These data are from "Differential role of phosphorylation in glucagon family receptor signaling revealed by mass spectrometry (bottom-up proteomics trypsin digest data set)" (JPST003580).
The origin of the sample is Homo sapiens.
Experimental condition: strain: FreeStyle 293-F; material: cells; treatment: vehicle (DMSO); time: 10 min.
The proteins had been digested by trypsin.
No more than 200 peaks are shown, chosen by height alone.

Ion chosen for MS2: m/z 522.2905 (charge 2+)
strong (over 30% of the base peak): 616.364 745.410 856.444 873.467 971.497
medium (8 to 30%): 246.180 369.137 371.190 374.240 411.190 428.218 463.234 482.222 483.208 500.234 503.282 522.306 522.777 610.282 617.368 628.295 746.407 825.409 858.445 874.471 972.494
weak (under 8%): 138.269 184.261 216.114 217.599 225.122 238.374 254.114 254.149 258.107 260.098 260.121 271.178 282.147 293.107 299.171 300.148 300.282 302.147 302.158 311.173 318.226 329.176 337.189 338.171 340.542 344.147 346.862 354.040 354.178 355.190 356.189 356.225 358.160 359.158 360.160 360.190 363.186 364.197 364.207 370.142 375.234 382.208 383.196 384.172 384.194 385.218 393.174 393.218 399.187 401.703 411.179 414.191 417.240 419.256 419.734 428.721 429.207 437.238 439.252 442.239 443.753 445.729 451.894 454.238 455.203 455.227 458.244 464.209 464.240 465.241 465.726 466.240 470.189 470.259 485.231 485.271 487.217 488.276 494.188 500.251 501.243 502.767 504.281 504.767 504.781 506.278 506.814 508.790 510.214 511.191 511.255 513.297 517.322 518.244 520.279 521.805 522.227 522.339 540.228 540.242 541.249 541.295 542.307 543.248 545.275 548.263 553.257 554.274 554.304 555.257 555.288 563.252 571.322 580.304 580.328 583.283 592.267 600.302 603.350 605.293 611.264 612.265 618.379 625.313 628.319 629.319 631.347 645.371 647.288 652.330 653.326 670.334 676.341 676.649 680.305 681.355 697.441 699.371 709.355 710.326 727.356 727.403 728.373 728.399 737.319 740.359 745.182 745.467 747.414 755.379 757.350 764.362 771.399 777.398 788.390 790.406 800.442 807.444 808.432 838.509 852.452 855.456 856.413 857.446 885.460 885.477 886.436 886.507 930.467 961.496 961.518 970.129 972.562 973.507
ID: (cam)-LQELEGAVK, 0.90
Formula: C45H78N12O16
Precursor mass error: +0.5 ppm
Precursor neutral mass: 1042.566 Da
Assigned peaks:
ion	m/z
y2	246.18
internal QE	258.11
a2	271.18
b2-17	282.15
b2	299.17
y7-18^2	364.21
internal QEL	371.19
y4	374.24
b3-17	411.19
b3	428.22
y8^2	437.24
y5-18	485.27
internal QELE	500.23
y5	503.28
y5 M+1	504.28
b4	541.30
y6	616.36
y6 M+1	617.37
b5-18	652.33
b5	670.33
a6	699.37
b6-18	709.36
b6-17	710.33
b6	727.36
y7-18	727.40
y7-17	728.37
y7	745.41
y7 M+1	746.41
y7 M+2	747.41
y8-18	855.46
y8-17	856.44
y8-17 M+1	857.45
y8	873.47
y8 M+1	874.47